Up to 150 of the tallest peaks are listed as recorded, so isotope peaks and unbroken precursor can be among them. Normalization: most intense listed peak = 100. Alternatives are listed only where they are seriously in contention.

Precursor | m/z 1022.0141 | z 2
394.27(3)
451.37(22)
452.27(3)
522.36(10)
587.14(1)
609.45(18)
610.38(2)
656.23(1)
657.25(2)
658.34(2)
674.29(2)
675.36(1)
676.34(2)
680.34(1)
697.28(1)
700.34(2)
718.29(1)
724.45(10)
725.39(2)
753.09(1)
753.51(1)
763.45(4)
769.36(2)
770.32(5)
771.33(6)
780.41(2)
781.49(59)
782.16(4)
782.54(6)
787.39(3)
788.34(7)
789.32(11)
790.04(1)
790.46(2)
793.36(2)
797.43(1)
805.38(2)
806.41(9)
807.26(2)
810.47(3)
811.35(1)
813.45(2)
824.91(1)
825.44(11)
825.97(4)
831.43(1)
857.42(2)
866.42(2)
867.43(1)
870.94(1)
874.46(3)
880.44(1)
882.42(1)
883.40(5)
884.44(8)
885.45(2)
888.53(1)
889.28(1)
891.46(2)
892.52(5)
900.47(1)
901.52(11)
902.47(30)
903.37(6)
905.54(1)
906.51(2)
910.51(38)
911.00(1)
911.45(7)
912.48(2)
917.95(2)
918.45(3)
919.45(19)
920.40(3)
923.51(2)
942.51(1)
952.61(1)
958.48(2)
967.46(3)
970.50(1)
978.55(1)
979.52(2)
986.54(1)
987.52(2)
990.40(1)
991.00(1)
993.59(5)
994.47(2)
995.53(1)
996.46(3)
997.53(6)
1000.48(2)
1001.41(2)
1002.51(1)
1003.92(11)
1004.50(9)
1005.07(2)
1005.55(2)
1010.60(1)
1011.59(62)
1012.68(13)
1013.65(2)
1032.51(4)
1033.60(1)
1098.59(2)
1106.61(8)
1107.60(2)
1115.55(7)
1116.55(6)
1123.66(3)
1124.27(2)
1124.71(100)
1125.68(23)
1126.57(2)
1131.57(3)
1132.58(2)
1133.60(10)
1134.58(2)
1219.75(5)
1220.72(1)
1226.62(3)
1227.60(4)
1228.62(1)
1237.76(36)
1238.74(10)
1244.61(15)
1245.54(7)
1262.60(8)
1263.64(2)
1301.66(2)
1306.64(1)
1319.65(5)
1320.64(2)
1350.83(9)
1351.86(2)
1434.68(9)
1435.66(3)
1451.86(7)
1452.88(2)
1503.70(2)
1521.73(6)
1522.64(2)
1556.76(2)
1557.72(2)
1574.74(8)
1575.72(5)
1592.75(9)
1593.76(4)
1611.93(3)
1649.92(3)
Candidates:
#1 NSTEC[+57.0215]TLILTEGDSAK[+304.2071] - 99%
Modifications: carbamidomethylation on C5 and a TMTpro tag on K16 | Chemical formula: C78[13C]7H144N20[15N]2O33S | Monoisotopic mass: 2042.0162 Da | Precursor error: -1.3 ppm | Intensity explained: 73% | Bonds covered: 12 of 15 | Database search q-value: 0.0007 | Source protein: DNA topoisomerase 2-alpha (TOP2A, P11388) | Location: 451-466 | Protein's organism: Homo sapiens | Neutral mass: 2042.014 Da | Residues the ladder does not order: N1-E4
Peaks accounted for:
y1	451.37
y1 isotope	452.27
y2	522.36
y3	609.45
y3 isotope	610.38
y4	724.45
y4 isotope	725.39
y5-H2O	763.45
y5	781.49
b7-H2O	788.34
b7-NH3	789.32
b7	806.41
b7 isotope	807.26
y6-H2O	892.52
b8-H2O	901.52
b8-NH3	902.47
b8-NH3 isotope	903.37
y6	910.51
b8	919.45
b8 isotope	920.40
y7-H2O	993.59
y7-H2O isotope	994.47
y7	1011.59
y7 isotope	1012.68
b9	1032.51
b9 isotope	1033.60
y8-H2O	1106.61
b10-H2O	1115.55
y8	1124.71
y8 isotope	1125.68
b10	1133.60
b10 isotope	1134.58
y9-H2O	1219.75
y9	1237.76
y9 isotope	1238.74
b11-H2O	1244.61
b11	1262.60
b11 isotope	1263.64
b12-H2O	1301.66
b12	1319.65
b12 isotope	1320.64
y10	1350.83
y10 isotope	1351.86
b13	1434.68
b13 isotope	1435.66
y11	1451.86
y11 isotope	1452.88
b14-H2O	1503.70
b14	1521.73
b14 isotope	1522.64
b15-H2O	1574.74
b15	1592.75
b15 isotope	1593.76
y12	1611.93

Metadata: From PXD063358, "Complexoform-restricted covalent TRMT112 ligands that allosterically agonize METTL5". Sample species: Homo sapiens. Sample conditions: strain: Ramos; material: cells; extract: streptavidin enrichment of probe-labelled proteins (protein-directed ABPP); method: TMT multiplex, MS3, Orbitrap; multiplexed conditions: DMSO or competitors FWG-1A, FWG-1B, FWG-2A, FWG-2B (50 µM, 3 h) followed by alkyne probes FWG-3A, FWG-3B, FWG-4A, FWG-4B (10 µM, 1 h); fraction: 03. Proteins were subjected to digestion with trypsin. Tandem mass spectra were obtained by CID. Fragment masses are of low resolution, good to about 0.5 m/z.